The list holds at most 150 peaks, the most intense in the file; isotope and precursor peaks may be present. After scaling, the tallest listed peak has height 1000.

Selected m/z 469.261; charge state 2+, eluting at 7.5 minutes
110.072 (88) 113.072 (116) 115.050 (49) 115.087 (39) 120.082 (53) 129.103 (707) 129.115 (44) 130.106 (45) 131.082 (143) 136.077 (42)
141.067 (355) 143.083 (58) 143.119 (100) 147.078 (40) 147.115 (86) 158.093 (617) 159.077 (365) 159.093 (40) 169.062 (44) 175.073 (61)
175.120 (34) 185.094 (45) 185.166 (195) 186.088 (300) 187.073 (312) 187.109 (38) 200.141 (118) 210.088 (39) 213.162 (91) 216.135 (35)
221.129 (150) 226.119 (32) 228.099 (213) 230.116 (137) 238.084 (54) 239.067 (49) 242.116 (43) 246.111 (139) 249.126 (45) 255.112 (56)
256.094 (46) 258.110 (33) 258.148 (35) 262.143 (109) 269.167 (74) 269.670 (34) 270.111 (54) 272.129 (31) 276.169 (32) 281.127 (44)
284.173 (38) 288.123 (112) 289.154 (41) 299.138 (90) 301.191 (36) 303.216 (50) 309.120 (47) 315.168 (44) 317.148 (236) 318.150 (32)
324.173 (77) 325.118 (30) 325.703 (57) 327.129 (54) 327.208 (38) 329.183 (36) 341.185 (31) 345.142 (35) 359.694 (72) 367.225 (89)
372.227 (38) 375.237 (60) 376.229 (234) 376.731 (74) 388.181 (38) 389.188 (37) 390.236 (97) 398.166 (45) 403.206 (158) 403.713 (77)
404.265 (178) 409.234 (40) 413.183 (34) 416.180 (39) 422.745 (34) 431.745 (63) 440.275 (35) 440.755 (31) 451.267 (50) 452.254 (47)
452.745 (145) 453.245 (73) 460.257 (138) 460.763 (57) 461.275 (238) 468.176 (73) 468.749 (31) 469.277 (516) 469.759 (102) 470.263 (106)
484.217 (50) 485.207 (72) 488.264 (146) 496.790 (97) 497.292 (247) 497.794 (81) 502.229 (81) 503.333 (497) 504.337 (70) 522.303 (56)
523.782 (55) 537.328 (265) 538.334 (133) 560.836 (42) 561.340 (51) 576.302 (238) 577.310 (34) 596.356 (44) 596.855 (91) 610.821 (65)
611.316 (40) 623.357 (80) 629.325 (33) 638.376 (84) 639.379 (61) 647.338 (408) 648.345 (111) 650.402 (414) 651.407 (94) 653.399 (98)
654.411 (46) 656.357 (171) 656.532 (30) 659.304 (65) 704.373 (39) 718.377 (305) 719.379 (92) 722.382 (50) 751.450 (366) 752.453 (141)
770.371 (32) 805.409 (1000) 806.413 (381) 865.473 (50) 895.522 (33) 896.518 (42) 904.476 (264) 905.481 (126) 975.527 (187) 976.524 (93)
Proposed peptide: GETFVTRK
Reliability: 99%
Next best: n/a
PTMs: none; Formula: C41H68N12O13; Calculated monoisotopic mass: 936.5029 Da; Bonds covered: 7 of 7; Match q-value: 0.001; Protein: GDP-mannose 4,6-dehydratase (gmd, A0A4P6HLG2); Neutral mass: 936.507 Da
Peak labels:
y1-H2O 129.103
y4 503.333
y5 650.402
y6 751.450
a2 159.077
b2 187.073
y6^2 376.229
y3 404.265
y6 isotope 752.453
precursor-H2O^2 460.257
b3 288.123
y5 isotope 651.407
y6-H2O^2 367.225
y1 147.115
y6^2 isotope 376.731
y4 isotope 504.337
y7-H2O^2 431.745
y5^2 325.703
b3-H2O 270.111
imm F 120.082
y2 303.216
y1-H2O isotope 130.106
b2-H2O 169.062
imm R 129.115
y7^2 440.755
Probably mixed in: NASSAAVSAADAKDK (3+), giving b2 186.088, y2 262.143, y3 390.236, y4 461.275, b6 502.229, y5 576.302, y6 647.338, y7 718.377, y8 805.409, y9 904.476

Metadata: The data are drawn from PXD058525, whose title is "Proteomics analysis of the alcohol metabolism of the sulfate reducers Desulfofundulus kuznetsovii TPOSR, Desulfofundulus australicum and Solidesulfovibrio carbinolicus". Conditions of this sample: material: cells; genotype: wild type; treatment: electron donor: ethanol; dose: 20 mM; medium: sulfate basal medium with cobalt and vitamin B12; time: mid-exponential phase. Protease used: trypsin. These are HCD spectra acquired on Orbitrap Exploris 480.